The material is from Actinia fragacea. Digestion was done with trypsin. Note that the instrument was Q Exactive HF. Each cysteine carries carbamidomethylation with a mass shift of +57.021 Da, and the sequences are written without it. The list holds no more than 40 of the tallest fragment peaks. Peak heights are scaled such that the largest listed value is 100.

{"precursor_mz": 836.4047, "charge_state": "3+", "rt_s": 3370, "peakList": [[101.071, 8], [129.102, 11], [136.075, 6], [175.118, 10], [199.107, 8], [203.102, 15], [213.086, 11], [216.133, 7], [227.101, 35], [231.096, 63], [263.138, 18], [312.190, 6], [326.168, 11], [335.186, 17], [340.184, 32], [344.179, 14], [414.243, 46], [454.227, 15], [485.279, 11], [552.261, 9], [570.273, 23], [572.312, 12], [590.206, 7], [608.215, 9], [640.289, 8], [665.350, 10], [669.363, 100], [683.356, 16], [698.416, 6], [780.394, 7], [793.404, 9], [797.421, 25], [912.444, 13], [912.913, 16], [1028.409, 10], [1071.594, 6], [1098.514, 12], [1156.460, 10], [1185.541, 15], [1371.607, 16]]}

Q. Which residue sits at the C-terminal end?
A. That is arginine (R).

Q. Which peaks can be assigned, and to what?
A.
669.363: y7
231.096: b2
414.243: y4
227.101: internal PE
340.184: internal EIP
797.421: y8
570.273: b5
335.186: y7^2
1371.607: y14
912.913: y18^2
683.356: b6
1185.541: y12
203.102: a2
454.227: internal PDLQ
344.179: b3
912.444: y9
1098.514: y11
572.312: y6
485.279: y5
213.086: b2-18
326.168: b3-18
665.350: b6-18
175.118: y1
552.261: b5-18
640.289: internal PDLQGE
199.107: internal PE-28
101.071: immonium Q
780.394: y8-17

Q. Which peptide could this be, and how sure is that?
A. TEIPEIPDLQGESGEDQPSAPAAR (very high)

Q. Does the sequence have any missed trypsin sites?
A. Zero missed sites.

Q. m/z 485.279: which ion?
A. The ion y5 accounts for m/z 485.279: the last 5 residues (APAAR), charge 1+.